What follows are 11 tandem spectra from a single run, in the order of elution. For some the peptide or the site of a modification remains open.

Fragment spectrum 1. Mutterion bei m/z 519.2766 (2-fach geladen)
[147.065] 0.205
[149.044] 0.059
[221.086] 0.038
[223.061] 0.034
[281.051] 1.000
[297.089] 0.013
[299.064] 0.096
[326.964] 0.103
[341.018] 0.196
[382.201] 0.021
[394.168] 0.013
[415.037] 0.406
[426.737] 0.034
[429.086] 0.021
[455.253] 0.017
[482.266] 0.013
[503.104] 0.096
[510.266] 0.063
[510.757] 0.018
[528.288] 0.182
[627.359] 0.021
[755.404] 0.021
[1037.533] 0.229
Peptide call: AGGPQVPQQR - 90%
Elemental formula: C43H72N16O14 | Theoretical neutral mass: 1036.5414 Da | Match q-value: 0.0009
What each peak is: {"394.168": "b5-NH3", "426.737": "y7++", "455.253": "y8++", "510.266": "b6", "510.757": "prec-NH3++", "528.288": "y4", "627.359": "y5", "755.404": "y6"}

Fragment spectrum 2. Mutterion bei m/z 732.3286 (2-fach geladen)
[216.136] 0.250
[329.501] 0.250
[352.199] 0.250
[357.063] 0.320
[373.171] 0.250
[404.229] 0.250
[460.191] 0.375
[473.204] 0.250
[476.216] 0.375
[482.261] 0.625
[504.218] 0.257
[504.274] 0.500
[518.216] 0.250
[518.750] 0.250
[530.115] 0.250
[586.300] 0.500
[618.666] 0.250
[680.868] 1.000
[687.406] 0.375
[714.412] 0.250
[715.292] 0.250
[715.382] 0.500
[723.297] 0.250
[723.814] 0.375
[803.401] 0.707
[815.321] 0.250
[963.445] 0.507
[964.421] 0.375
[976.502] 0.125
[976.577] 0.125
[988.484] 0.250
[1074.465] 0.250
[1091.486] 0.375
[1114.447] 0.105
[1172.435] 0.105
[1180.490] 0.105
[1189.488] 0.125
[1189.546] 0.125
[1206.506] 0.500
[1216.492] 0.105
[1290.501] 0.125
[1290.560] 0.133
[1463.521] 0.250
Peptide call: SAVDQC(+57.02)NGVEQTR - 90%
Elemental formula: C56H94N20O24S | Theoretical neutral mass: 1462.6471 Da | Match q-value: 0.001
What each peak is: {"373.171": "b4", "404.229": "y3", "723.814": "prec-NH3++", "803.401": "y7", "963.445": "y8", "1074.465": "y9-NH3", "1091.486": "y9", "1189.488": "y10-NH3", "1206.506": "y10"}

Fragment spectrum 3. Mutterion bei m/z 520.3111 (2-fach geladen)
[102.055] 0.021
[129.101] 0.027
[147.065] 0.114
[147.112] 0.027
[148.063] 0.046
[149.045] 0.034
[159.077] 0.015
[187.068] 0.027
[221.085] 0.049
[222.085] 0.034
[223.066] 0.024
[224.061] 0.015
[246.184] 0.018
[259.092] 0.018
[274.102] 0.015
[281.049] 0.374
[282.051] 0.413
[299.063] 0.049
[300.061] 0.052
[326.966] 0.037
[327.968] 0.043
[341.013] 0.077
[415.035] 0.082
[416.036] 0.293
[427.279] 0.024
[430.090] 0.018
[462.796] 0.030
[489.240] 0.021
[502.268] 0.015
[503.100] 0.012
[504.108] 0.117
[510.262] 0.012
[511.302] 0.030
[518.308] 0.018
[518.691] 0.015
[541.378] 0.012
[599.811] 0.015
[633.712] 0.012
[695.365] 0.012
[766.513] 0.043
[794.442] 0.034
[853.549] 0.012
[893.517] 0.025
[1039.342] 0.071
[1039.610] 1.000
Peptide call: DASPKPVVVK - 90%
Elemental formula: C47H82N12O14 | Theoretical neutral mass: 1038.6073 Da | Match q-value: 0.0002
What each peak is: {"129.101": "y1-H2O", "147.112": "y1", "159.077": "a2", "187.068": "b2", "246.184": "y2", "274.102": "b3", "427.279": "y8++", "462.796": "y9++", "511.302": "prec-H2O++", "541.378": "y5", "695.365": "b7", "766.513": "y7", "794.442": "b8", "853.549": "y8", "893.517": "b9", "1039.610": "prec"}

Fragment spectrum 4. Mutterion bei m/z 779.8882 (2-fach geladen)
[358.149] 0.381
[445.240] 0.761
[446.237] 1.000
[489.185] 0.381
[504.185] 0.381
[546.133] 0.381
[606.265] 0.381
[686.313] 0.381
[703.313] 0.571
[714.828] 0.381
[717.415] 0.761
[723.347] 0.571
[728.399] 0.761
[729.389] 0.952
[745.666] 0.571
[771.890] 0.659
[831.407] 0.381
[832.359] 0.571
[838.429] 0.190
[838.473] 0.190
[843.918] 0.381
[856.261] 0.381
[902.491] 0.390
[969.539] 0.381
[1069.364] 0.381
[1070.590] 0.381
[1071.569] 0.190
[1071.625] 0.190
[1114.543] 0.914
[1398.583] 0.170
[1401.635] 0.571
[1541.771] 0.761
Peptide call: MYGHTIQPSVPSNK - 90%
Elemental formula: C68H107N19O21S | Theoretical neutral mass: 1557.7610 Da | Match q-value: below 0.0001
What each peak is: {"445.240": "y4", "489.185": "b4", "703.313": "b6", "728.399": "y7", "838.429": "y8-H2O", "969.539": "y9", "1070.590": "y10", "1114.543": "b10"}

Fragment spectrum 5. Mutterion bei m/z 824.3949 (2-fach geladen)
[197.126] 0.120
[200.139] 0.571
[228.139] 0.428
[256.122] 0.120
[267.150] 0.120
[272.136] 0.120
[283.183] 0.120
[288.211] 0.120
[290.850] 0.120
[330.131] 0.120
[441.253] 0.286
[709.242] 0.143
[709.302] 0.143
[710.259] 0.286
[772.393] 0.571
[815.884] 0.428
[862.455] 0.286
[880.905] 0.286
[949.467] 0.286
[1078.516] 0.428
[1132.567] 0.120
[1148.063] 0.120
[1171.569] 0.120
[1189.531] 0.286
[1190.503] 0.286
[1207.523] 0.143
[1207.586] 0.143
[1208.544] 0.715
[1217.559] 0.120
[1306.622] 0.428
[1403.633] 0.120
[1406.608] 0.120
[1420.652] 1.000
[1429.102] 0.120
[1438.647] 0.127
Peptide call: NLNVEESNANESISK - 90%
Elemental formula: C66H110N20O29 | Theoretical neutral mass: 1646.7748 Da | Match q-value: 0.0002
What each peak is: {"200.139": "a2", "228.139": "b2", "441.253": "b4", "815.884": "prec-NH3++", "949.467": "y9", "1078.516": "y10", "1189.531": "y11-H2O", "1190.503": "y11-NH3", "1207.523": "y11", "1306.622": "y12", "1403.633": "y13-NH3", "1420.652": "y13"}

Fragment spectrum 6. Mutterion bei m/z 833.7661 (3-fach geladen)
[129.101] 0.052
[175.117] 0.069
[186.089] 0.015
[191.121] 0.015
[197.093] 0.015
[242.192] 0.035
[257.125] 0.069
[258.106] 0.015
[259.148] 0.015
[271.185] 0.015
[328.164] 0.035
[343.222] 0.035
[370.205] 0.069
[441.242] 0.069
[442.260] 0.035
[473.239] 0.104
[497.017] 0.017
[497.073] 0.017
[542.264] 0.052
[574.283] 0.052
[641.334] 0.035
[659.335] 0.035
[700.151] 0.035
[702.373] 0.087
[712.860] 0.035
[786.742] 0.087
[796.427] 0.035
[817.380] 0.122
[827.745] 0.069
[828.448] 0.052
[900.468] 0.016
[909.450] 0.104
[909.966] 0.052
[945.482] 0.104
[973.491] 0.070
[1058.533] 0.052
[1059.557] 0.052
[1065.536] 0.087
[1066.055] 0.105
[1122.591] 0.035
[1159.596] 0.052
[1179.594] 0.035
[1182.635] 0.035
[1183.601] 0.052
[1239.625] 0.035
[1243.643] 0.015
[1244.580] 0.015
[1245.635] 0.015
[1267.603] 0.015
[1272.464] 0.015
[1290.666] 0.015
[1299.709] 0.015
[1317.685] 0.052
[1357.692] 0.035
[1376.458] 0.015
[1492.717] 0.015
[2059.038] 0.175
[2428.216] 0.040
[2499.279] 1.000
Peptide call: AANLALQNKEEGTTIKDQGDNLR - 99%
Elemental formula: C103H175N33O39 | Theoretical neutral mass: 2498.2725 Da | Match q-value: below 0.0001
What each peak is: {"175.117": "y1", "257.125": "b3", "370.205": "b4", "441.242": "b5", "473.239": "y8++", "574.283": "y5", "659.335": "y12++", "712.860": "b14-NH3++", "796.427": "b8", "817.380": "y7", "827.745": "prec-H2O+++", "909.450": "y16++", "945.482": "y8", "973.491": "y17++", "1058.533": "y9", "1065.536": "y19++", "1159.596": "y10", "1182.635": "b11", "1239.625": "b12", "1243.643": "y11-NH3", "1317.685": "y12", "2059.038": "y18", "2428.216": "y22", "2499.279": "prec"}

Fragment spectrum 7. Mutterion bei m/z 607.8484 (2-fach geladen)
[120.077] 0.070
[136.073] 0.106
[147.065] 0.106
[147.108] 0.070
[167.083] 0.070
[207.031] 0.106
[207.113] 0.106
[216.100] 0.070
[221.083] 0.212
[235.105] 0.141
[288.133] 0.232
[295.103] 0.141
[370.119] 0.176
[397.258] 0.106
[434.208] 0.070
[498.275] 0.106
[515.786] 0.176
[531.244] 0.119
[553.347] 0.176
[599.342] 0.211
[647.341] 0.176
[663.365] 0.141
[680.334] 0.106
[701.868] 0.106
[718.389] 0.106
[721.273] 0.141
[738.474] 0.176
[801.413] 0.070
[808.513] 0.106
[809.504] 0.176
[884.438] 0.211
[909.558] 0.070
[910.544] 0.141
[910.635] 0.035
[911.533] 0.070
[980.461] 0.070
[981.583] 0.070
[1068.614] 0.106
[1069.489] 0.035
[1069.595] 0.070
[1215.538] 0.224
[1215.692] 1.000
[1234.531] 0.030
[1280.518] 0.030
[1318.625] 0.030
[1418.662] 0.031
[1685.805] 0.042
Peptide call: FSATAALGVIHK - 90%
Elemental formula: C56H91N15O15 | Theoretical neutral mass: 1213.6819 Da | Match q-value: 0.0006
What each peak is: {"207.113": "a2", "235.105": "b2", "288.133": "b3-H2O", "397.258": "y3", "553.347": "y5", "599.342": "prec-NH3++", "808.513": "y8", "909.558": "y9"}

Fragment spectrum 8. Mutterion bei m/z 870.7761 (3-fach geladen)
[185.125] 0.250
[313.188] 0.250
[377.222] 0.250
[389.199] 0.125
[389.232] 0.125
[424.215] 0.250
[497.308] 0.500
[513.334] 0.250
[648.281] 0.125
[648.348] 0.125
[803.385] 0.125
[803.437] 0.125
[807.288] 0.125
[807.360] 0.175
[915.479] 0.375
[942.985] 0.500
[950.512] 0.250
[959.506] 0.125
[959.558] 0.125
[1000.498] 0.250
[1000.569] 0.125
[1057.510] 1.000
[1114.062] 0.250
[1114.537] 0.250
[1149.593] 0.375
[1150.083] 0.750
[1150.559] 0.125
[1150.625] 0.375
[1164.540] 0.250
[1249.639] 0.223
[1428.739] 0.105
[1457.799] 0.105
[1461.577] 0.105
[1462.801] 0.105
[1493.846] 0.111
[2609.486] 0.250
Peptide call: IAQAINDTPGGDHAVSLQVAQDYVK - 90%
Elemental formula: C113H180N32O39 | Theoretical neutral mass: 2609.3085 Da | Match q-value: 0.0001
What each peak is: {"185.125": "b2", "313.188": "b3", "497.308": "b5", "942.985": "y18++", "950.512": "y8", "1000.498": "y19++", "1057.510": "y20++", "1114.062": "y21++", "1149.593": "y22++", "1150.625": "y10", "1457.799": "y13"}

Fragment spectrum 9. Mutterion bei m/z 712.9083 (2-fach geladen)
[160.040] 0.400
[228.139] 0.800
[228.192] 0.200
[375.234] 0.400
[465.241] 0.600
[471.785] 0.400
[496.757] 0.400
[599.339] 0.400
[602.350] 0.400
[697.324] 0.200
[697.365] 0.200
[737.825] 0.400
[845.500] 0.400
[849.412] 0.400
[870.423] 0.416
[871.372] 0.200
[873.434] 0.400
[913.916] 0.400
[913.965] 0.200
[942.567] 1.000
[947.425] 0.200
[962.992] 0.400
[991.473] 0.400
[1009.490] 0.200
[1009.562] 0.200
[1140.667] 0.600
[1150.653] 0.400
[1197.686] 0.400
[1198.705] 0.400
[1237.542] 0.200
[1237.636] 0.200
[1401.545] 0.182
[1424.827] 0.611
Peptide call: NLGPTPASLLSVQK - 90%
Elemental formula: C63H109N17O20 | Theoretical neutral mass: 1423.8035 Da | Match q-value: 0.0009
What each peak is: {"465.241": "b5-H2O", "471.785": "y9++", "599.339": "y12++", "845.500": "y8", "942.567": "y9", "1140.667": "y11", "1150.653": "b12", "1197.686": "y12"}

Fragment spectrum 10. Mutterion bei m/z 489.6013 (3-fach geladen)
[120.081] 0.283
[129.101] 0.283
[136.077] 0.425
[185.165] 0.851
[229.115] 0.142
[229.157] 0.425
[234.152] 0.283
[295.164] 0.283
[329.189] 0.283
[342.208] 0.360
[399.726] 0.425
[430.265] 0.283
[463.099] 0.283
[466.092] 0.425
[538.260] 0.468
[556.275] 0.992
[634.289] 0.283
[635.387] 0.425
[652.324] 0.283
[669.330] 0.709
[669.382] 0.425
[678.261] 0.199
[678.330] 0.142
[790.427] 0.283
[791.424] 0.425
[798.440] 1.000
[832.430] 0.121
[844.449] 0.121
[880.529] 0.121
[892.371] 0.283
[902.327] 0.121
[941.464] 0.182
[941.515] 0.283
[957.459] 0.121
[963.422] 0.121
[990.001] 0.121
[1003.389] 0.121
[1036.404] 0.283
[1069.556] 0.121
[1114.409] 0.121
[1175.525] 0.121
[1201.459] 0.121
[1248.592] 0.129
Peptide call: KQDPSIYFDILK - 90%
Elemental formula: C69H107N15O20 | Theoretical neutral mass: 1465.7817 Da | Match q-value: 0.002
What each peak is: {"120.081": "b2-H2O++", "136.077": "imm(Y)", "399.726": "y6++", "538.260": "b5-H2O", "556.275": "b5", "635.387": "y5", "652.324": "b6-NH3", "798.440": "y6", "832.430": "b7"}

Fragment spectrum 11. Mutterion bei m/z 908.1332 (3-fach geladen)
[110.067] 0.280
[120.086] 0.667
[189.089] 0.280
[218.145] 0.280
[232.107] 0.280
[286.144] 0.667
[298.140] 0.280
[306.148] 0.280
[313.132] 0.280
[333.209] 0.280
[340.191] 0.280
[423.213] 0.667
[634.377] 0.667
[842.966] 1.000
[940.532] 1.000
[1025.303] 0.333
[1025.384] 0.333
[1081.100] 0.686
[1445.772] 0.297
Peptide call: VGEFEEAYISSLKSNQPEILEAIR - 60%
What each peak is: {"286.144": "b3", "842.966": "y15++", "940.532": "y8", "1081.100": "y19++"}

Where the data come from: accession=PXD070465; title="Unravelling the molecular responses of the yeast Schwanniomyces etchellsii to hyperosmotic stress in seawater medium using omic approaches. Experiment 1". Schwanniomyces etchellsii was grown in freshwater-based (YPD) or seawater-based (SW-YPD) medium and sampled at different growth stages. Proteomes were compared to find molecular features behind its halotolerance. The sample: organism: Schwanniomyces etchellsii; strain: CECT 11406; material: yeast cells. Peptides were generated by digestion with trypsin. Instrument: TripleTOF 6600+.